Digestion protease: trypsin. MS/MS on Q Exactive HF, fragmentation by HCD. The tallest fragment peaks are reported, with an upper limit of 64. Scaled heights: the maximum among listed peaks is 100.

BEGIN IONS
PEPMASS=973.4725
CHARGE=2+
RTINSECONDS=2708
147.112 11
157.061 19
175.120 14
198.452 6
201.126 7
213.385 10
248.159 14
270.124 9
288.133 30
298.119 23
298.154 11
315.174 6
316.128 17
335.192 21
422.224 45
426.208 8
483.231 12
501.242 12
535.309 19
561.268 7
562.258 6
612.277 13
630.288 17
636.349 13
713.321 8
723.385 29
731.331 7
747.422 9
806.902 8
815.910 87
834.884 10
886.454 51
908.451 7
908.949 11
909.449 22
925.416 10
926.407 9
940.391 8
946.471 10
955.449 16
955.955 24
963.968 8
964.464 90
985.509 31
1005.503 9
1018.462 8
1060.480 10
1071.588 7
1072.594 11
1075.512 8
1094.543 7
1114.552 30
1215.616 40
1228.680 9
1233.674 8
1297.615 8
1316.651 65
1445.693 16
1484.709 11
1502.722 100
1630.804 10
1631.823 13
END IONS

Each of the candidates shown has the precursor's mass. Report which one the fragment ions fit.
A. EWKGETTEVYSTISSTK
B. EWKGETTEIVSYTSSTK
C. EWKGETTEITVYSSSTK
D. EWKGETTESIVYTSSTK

Candidate A. b and y ions matched to peaks: 23 for A, 17 for B, 17 for C and 17 for D.

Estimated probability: 99%
Identified fragments:
| m/z | ion |
|---|---|
| 147.11 | y(1) |
| 248.16 | y(2) |
| 288.13 | a(2) |
| 298.12 | b(2)-H2O |
| 316.13 | b(2) |
| 335.19 | y(3) |
| 422.22 | y(4) |
| 426.21 | b(3)-H2O |
| 483.23 | b(4)-H2O |
| 501.24 | b(4) |
| 535.31 | y(5) |
| 612.28 | b(10)^2 |
| 630.29 | b(5) |
| 636.35 | y(6) |
| 713.32 | b(6)-H2O |
| 723.39 | y(7) |
| 731.33 | b(6) |
| 806.90 | y(15)-H2O^2 |
| 815.91 | y(15)^2 |
| 886.45 | y(8) |
| 908.95 | y(16)^2 |
| 909.45 | y(16)^2 M+1 |
| 964.46 | parent-H2O^2 |
| 985.51 | y(9) |
| 1060.48 | b(9) |
| 1114.55 | y(10) |
| 1215.62 | y(11) |
| 1316.65 | y(12) |
| 1445.69 | y(13) |
| 1484.71 | y(14)-H2O |
| 1502.72 | y(14) |
| 1630.80 | y(15) |